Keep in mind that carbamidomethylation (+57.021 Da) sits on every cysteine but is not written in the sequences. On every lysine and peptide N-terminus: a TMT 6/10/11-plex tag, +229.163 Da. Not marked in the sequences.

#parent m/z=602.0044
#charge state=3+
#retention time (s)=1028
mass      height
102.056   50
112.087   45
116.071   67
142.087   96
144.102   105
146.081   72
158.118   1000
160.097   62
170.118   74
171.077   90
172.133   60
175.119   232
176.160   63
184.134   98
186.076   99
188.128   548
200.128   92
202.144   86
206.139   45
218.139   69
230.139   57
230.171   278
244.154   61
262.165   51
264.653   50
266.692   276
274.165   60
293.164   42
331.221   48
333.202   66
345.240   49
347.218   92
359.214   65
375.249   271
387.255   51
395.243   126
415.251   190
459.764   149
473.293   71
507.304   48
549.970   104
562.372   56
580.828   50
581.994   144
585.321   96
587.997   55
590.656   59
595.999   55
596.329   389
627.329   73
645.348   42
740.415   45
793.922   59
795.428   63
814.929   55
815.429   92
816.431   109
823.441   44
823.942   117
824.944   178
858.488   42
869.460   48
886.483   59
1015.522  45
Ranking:
1. ERELEEQEKR, secure
Modifications: only the fixed ones
Monoisotopic mass: 1802.9892 Da
Precursor error: +1.2 ppm
Species: Mus musculus
Order taken from the database: L4-E5, Q7-E8
Fragment matches: precursor-NH3+++ at 596.329, whole tag at 230.171, y2++ at 266.692, y1 at 175.119, y5++ at 459.764, y4++ at 395.243, b3-NH3 at 627.329, b1 at 359.214, b5 at 886.483, precursor-H2O+++ at 595.999, immonium E at 102.056, y7++ at 580.828, b5-NH3 at 869.460, a1 at 331.221, b4-NH3 at 740.415, immonium R-NH3 at 112.087, b6 at 1015.522, a5 at 858.488, y8++ at 645.348

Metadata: Biological source: Mus musculus. The sample: strain: C57BL/6 background; material: tibialis anterior muscle; health: mixed: healthy and Duchenne muscular dystrophy models; time: 16 weeks of age; multiplexed genotypes: wild type, mdx, mdx52 (3 mice each); fraction: IEF fraction 60. Cleavage enzyme: trypsin. Fragmentation: HCD; instrument: Q Exactive.